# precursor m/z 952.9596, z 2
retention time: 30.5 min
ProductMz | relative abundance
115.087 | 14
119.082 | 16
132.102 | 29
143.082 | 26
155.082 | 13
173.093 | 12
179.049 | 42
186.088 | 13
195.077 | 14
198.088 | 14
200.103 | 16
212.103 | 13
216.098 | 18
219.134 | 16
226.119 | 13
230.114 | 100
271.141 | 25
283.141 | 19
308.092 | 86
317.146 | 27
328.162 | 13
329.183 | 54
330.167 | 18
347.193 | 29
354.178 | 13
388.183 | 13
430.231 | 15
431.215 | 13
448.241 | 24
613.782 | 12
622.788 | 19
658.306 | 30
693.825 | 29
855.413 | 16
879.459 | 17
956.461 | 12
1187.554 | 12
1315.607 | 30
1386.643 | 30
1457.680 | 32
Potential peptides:
- AAQGQYVHTGSSGAAATQSL | 99%
Mods: none
Chemical formula: C79H125N25O30
Mass error: +1.2 ppm
Backbone bonds with an ion: 13 of 19
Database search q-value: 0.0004
Protein match: Fructose-bisphosphate aldolase B (Aldob, Q91Y97)
Position in protein: 338-357
Observed mass: 1903.905 Da
Residues whose order the peaks leave open: Q5-H8, G10-S12
Peak labels: {"y1+": 132.102, "y2+": 219.134, "y3+": 347.193, "y4+": 448.241, "b2+": 143.082, "b3+": 271.141, "b4+": 328.162, "b8+": 855.413, "b9+": 956.461, "b12+": 1187.554, "b13++": 622.788, "b14+": 1315.607, "b14++": 658.306, "b15+": 1386.643, "b15++": 693.825, "b16+": 1457.680, "y3-H2O+": 329.183, "y3-NH3+": 330.167, "y4-H2O+": 430.231, "y4-NH3+": 431.215, "b13-H2O++": 613.782, "a2+": 115.087, "internal AT-H2O": 155.082, "internal AT": 173.093, "internal QG": 186.088, "internal QS-H2O": 198.088, "internal AQ": 200.103, "internal TQ-H2O": 212.103, "internal QS": 216.098, "internal TQ": 230.114, "internal TQS": 317.146, "internal ATQS": 388.183}

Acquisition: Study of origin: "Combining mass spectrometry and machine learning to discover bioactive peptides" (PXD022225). The origin of the sample is Mus musculus. The peptides were analyzed without enzymatic digestion. Note that fragmentation was by HCD.